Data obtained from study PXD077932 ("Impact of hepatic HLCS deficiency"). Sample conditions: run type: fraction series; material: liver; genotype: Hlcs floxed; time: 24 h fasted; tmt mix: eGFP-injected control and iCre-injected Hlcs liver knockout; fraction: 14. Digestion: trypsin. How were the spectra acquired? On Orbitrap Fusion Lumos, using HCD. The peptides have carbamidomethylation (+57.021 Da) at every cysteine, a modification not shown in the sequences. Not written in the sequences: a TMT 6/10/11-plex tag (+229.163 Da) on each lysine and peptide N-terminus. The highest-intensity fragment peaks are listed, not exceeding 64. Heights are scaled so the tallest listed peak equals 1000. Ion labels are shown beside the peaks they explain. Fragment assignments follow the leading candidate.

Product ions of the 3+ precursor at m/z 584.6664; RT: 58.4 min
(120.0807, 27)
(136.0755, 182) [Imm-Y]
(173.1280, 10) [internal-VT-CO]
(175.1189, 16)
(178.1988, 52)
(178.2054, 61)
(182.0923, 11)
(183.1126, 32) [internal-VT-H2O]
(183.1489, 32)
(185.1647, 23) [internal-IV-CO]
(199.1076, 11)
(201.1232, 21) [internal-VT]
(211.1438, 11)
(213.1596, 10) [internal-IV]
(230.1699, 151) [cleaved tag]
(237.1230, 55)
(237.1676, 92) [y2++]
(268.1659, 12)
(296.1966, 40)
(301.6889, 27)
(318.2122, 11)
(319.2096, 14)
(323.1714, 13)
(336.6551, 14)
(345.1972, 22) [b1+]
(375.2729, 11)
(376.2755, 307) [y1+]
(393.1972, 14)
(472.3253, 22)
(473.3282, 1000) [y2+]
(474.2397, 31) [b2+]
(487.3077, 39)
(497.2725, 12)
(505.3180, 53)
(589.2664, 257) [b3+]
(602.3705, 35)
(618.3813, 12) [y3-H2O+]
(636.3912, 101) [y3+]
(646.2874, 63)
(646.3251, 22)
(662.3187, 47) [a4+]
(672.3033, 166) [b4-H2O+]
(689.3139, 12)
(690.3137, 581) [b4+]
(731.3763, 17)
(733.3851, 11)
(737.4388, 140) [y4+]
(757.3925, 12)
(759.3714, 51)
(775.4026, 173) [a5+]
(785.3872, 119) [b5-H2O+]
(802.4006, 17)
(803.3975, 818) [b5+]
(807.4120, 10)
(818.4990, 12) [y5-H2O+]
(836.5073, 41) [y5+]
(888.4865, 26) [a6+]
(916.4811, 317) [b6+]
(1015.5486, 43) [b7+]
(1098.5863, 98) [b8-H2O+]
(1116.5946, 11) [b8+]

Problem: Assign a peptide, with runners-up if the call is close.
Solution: DEDTIIVTYPK
Conf.: secure
Not ruled out: n/a

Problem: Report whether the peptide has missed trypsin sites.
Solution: There are none.

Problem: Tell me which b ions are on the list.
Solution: b1, b2, b3, b4, b5, b6, b7 and b8.

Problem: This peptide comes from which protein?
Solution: Sulfotransferase 2A8 (Sult2a8, Q8BGL3), residues 34 to 44.